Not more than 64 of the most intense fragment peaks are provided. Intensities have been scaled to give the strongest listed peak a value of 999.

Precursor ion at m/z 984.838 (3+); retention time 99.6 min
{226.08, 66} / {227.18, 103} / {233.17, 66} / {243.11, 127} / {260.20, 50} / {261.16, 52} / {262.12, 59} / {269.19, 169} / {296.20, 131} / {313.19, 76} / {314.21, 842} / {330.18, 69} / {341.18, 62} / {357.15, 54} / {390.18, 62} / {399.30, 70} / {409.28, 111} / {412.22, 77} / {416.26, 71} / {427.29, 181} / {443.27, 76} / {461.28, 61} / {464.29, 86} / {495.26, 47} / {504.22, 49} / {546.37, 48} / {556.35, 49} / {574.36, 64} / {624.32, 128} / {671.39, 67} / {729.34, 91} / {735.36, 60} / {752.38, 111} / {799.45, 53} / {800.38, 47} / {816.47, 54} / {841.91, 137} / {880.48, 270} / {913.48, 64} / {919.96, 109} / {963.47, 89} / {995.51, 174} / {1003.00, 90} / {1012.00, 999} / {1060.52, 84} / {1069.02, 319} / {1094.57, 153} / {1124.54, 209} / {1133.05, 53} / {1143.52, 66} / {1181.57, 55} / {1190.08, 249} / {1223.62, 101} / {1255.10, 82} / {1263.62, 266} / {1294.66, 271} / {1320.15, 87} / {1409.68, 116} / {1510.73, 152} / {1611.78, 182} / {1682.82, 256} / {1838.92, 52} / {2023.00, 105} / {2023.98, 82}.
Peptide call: SLLLFNQNPSGVATTDAEVDKQC[Carbamidomethyl]GFLK
Probability correct: 99%
Could also be: none
Monoisotopic mass: 2951.4699 Da
Bond coverage: 21 of 26
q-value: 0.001
Species: Ixodes scapularis
Cleavage: one end was not made by the enzyme
Order taken from the database: S1-L3, G11-V12, G24-F25, L26-K27
Matched peaks:
m/z 260.20: y2
m/z 464.29: y4
m/z 624.32: y5
m/z 752.38: y6
m/z 880.48: y7
m/z 995.51: y8
m/z 1094.57: y9
m/z 1223.62: y10
m/z 1294.66: y11
m/z 1409.68: y12
m/z 1510.73: y13
m/z 1611.78: y14
m/z 1682.82: y15
m/z 841.91: y15++
m/z 1838.92: y17
m/z 919.96: y17++
m/z 963.47: y18++
m/z 2023.00: y19
m/z 1012.00: y19++
m/z 1069.02: y20++
m/z 1133.05: y21++
m/z 1190.08: y22++
m/z 1263.62: y23++
m/z 1320.15: y24++
m/z 314.21: b3
m/z 427.29: b4
m/z 574.36: b5
m/z 816.47: b7
m/z 735.36: y6-NH3
m/z 1003.00: y19-H2O++
m/z 1060.52: y20-NH3++
m/z 1124.54: y21-NH3++
m/z 1181.57: y22-NH3++
m/z 1255.10: y23-NH3++
m/z 296.20: b3-H2O
m/z 409.28: b4-H2O
m/z 556.35: b5-H2O
m/z 671.39: b6-NH3
m/z 799.45: b7-NH3
m/z 913.48: b8-NH3
m/z 399.30: a4
m/z 546.37: a5
m/z 227.18: internal LL
m/z 233.17: internal LF-CO
m/z 243.11: internal NQ
m/z 261.16: internal LF
m/z 262.12: internal FN
m/z 341.18: internal PSGV
m/z 357.15: internal NQN
m/z 390.18: internal FNQ
m/z 412.22: internal PSGVA
m/z 504.22: internal FNQN

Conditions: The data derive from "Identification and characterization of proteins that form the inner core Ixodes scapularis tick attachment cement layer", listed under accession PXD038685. Organisms in this study: Ixodes scapularis and Oryctolagus cuniculus. Laser-captured cement from skin cryosections extracted in urea buffer, reduced (TCEP), alkylated (iodoacetamide), trypsin-digested in solution; nanoflow reversed-phase C18 LC-MS/MS on Easy NanoLC II with Q Exactive, searched against tick and rabbit proteins. The sample: extract: urea protein extract, trypsin digest. Protease for the digest: trypsin. The peptides were measured on Q Exactive HF.